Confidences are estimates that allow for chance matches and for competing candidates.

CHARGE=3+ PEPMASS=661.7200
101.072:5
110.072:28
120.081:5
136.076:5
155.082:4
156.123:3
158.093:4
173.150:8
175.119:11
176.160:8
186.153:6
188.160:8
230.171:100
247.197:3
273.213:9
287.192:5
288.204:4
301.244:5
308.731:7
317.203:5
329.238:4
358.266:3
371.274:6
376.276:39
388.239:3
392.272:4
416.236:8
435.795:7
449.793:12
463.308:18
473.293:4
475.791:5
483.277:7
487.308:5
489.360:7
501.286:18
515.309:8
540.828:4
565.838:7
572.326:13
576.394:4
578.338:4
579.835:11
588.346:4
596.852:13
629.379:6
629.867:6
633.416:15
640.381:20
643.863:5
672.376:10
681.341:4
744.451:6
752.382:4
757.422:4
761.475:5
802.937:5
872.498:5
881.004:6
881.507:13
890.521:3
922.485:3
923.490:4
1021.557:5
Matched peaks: y1 +K[TMT6plex] at 376.276 | y2 +S at 463.308 | y3 +L at 576.394 | y4 +G at 633.416 | y5 +Q at 761.475 | y6 +E at 890.521 | y7 +M at 1021.557 | y1-H2O at 358.266 | y5-NH3 at 744.451 | p-CH4SO(3+) at 640.381 | imm(Q) at 101.072 | intact tag at 230.171
Candidate: [TMT6plex]-M[Oxidation]K[TMT6plex]VEMEQGLSK[TMT6plex] - 85%
Modifications: a TMT 6/10/11-plex tag on the N-terminus, oxidation on M1, a TMT 6/10/11-plex tag on K2 and a TMT 6/10/11-plex tag on K11; Formula: C77[13C]12H154N17[15N]3O25S2; Monoisotopic mass: 1982.1149 Da; Matched intensity: 39%; Cleavages seen: 7 of 10; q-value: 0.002; From protein: Hexokinase-2 (Hk2, O08528); Species: Mus musculus; Precursor neutral mass: 1982.138 Da

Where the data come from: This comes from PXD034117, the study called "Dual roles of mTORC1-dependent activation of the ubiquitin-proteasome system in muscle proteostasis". Organism of origin: Mus musculus. Recorded for this sample: material: skeletal muscle. For digestion, trypsin was used. MS used: Q Exactive HF.